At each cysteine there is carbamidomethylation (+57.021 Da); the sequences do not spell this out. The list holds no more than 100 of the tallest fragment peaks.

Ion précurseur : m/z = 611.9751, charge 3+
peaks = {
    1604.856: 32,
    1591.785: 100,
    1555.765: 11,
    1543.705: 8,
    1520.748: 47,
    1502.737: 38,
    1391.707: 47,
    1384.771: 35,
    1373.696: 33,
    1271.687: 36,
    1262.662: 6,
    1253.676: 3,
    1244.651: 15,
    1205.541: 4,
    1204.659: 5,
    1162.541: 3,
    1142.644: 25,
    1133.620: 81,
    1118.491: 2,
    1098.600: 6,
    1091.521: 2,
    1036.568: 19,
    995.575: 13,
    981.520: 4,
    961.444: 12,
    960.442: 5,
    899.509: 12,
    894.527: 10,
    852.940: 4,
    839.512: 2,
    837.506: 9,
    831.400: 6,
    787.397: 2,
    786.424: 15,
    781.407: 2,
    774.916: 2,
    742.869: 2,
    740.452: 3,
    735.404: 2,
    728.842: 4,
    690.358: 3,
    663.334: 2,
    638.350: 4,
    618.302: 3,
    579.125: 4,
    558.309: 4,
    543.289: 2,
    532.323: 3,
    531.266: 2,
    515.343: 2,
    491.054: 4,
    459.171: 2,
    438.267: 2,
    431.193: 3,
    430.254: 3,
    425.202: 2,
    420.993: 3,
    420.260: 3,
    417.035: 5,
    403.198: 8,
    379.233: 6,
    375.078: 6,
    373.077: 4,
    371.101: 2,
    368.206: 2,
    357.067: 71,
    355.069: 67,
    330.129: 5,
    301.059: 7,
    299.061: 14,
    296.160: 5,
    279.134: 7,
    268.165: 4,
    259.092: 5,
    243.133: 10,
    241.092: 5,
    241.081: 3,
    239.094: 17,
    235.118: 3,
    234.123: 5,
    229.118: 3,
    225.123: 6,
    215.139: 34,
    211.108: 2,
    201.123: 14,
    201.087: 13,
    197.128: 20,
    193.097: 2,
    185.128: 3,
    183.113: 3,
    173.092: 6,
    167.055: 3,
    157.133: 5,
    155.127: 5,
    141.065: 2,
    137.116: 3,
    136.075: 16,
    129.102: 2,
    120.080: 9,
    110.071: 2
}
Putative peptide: ELAEEEPHLVEQFQK[Label:13C(6)15N(2)]
Probability: 0.99
Modified residues: a heavy SILAC label on K15; Elemental formula: C75[13C]6H124N18[15N]2O28; Backbone bonds with an ion: 12 of 14; Protein's organism: Homo sapiens; Precursor neutral mass: 1832.903 Da
Assigned peaks:
* 155.127 = y1
* 430.254 = y3
* 558.309 = y4
* 786.424 = y6
* 899.509 = y7
* 1036.568 = y8
* 1133.620 = y9
* 1262.662 = y10
* 1391.707 = y11
* 1520.748 = y12
* 1591.785 = y13
* 531.266 = y13+++
* 852.940 = y14++
* 243.133 = b2
* 137.116 = y1-H2O
* 1244.651 = y10-H2O
* 1373.696 = y11-H2O
* 1502.737 = y12-H2O
* 787.397 = y13-H2O++
* 225.123 = b2-H2O
* 296.160 = b3-H2O
* 425.202 = b4-H2O
* 831.400 = b14-H2O++
* 215.139 = a2
* 157.133 = int LA-CO
* 173.092 = int AE-CO
* 185.128 = int LA
* 201.087 = int AE
* 201.123 = int VE-CO
* 211.108 = int VE-H2O
* 229.118 = int VE
* 235.118 = int PH
* 241.081 = int EE-H2O
* 259.092 = int EE
* 330.129 = int AEE
* 459.171 = int AEEE
* 110.071 = H immonium
* 120.080 = F immonium

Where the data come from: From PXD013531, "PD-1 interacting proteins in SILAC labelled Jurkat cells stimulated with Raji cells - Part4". The biological material was derived from Homo sapiens. Sample details: strain: Jurkat T cells with heavy-labelled Raji B cells; material: PD-1-OST affinity-purified complexes from cell lysate; extract: Strep-Tactin affinity purification. Enzyme used for proteolysis: trypsin. Data acquired on Orbitrap Fusion Lumos. The peak lists were processed by MaxQuant, which moves fragments of known charge to their 1+ m/z.